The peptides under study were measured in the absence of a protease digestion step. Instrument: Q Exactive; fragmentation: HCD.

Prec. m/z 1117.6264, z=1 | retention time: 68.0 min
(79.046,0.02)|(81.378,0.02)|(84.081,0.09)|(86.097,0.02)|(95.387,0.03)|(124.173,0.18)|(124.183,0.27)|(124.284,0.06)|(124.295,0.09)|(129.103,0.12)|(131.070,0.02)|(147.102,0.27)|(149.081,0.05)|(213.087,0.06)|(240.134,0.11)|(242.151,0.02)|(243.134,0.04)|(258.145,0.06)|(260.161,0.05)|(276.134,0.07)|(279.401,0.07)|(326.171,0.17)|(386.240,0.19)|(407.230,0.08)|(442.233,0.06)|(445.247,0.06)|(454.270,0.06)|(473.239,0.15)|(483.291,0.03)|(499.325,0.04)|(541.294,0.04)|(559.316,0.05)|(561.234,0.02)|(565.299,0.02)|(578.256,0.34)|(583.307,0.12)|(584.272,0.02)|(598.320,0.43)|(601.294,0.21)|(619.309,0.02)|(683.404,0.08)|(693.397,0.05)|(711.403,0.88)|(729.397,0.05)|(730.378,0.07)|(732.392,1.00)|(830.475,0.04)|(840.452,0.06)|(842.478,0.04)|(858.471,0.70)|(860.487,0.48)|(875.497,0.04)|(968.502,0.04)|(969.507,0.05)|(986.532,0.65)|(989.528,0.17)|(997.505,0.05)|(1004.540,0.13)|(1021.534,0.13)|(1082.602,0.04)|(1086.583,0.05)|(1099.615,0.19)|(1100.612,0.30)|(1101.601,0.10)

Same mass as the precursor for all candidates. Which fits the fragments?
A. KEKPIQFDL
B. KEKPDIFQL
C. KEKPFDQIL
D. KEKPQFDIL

KEKPDIFQL (B). Compare the matched b and y ions: 7 for A, 12 for B, 7 for C and 7 for D.

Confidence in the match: 99%
Marked peaks: 732.39 y6 | 711.40 b6 | 858.47 b7 | 986.53 b8 | 860.49 y7 | 598.32 b5 | 601.29 PDIFQ internal | 1099.62 p-H2O | 386.24 b3 | 989.53 y8 | 326.17 PDI internal | 473.24 PDIF internal | 84.08 K-NH3 immonium | 407.23 y3 | 683.40 a6 | 276.13 FQ internal | 840.45 b7-H2O | 213.09 PD internal | 258.15 b2 | 260.16 y2 | 693.40 b6-H2O | 969.51 b8-NH3 | 830.48 a7 | 842.48 y7-H2O | 483.29 b4 | 242.15 y2-H2O | 86.10 L/I immonium